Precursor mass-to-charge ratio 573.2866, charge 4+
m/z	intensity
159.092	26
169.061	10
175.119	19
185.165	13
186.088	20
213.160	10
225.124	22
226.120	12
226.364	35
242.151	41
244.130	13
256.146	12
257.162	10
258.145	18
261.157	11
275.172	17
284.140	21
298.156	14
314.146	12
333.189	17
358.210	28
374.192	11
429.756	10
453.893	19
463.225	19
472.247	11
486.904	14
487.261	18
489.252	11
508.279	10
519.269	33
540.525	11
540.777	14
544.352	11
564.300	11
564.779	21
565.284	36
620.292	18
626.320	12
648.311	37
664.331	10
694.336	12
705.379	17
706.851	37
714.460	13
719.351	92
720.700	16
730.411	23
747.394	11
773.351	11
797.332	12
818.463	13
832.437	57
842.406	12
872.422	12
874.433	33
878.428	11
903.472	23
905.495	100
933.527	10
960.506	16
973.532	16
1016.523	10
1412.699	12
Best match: MPWKPTHPSSTHALAEWASR
Estimated confidence: 90%
Other contenders: n/a
PTMs: none | Chemical formula: C103H152N30O28S | Theoretical neutral mass: 2289.1113 Da
Fragment annotation: y6 719.35, y7 832.44, y13++ 706.85, y5 648.31, y16++ 874.43, y4 519.27, Imm-W 159.09, y8 903.47, b12+++ 463.23, y1 175.12, y3 333.19, b13+++ 486.90, y19++++ isotope 540.78, y13 1412.70, b12++ 694.34, y19++++ 540.53, int PWKPTH 747.39
Apparently also in the isolation window: GQQLVMMPNK (2+, m/z 573.29): b2 186.09, y2 261.16, b3 314.15, y3 358.21, y4 489.25, y5 620.29, y8 960.51

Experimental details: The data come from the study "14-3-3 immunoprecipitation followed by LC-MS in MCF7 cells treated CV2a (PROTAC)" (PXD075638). The analysed material came from Homo sapiens. The study tests whether a molecular glue-based PROTAC (CV2a), linking a 14-3-3/ERα stabilizer to a VHL ligand, stabilizes the 14-3-3/ERα complex in cells. MCF7 cells were treated with vehicle (DMSO) or 10 µM CV2a for 6 or 24 h, and endogenous 14-3-3 was immunoprecipitated and its interactors were profiled by label-free LC-MS/MS. Recorded for this sample: strain: MCF7; material: cells; extract: pan-14-3-3 immunoprecipitation. Protease used: trypsin. Which instrument and fragmentation? Orbitrap Exploris 480 and HCD.